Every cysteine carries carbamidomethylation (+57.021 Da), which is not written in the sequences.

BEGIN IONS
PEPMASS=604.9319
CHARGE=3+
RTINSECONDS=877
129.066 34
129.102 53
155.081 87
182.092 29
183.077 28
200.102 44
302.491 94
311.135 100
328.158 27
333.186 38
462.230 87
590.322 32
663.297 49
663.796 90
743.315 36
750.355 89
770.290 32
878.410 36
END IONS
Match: QAQCGQDFQCKETGR 0.99
Calculated mass: 1811.7679 Da; Precursor error: +3.3 ppm; Intensity explained: 64%; Bonds covered: 8 of 14; Source protein: Complement component C8 alpha chain (C8A, P07357); Precursor neutral mass: 1811.774 Da; Order not fixed by the main ion series: Q1-A2, G5-F8, T13-R15
Fragment annotation:
- y3, 333.186
- y4, 462.230
- y5, 590.322
- y6, 750.355
- y7, 878.410
- y11^2, 663.297
- y12^2, 743.315
- b2, 200.102
- b3, 328.158
- b2-18, 182.092
- b2-17, 183.077
- b3-17, 311.135
- b7-18, 770.290

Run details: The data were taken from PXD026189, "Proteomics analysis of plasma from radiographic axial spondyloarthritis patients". Sample origin: Homo sapiens. Sample details: material: depleted plasma; treatment: adalimumab; clinical group: axial spondyloarthritis, non-responder. The protein sample was treated with trypsin for digestion. Recorded on Q Exactive HF.